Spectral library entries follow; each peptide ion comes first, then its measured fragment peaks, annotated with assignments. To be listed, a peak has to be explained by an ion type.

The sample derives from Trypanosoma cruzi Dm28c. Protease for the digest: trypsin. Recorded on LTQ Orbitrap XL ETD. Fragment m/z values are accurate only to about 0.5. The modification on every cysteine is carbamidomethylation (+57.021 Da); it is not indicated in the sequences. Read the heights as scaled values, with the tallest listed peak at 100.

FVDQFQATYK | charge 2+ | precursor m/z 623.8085
219.11 : 27 [a2]
247.12 : 14 [b2]
310.24 : 6 [y2]
362.18 : 9 [b3]
379.17 : 4 [y6^2]
411.27 : 14 [y3]
464.24 : 3 [y4-18]
473.34 : 4 [b4-17]
482.26 : 24 [y4]
483.32 : 5 [y4 M+1]
490.33 : 4 [b4]
592.34 : 15 [y5-18]
593.29 : 17 [y5-17]
594.30 : 5 [y5-17 M+1]
637.32 : 6 [b5]
757.37 : 34 [y6]
758.38 : 13 [y6 M+1]
818.48 : 4 [b7-18]
885.45 : 15 [y7]
886.36 : 6 [y7 M+1]
937.47 : 4 [b8]
982.50 : 5 [y8-18]
983.42 : 9 [y8-17]
1000.44 : 100 [y8]
1001.48 : 41 [y8 M+1]
Probability: 99%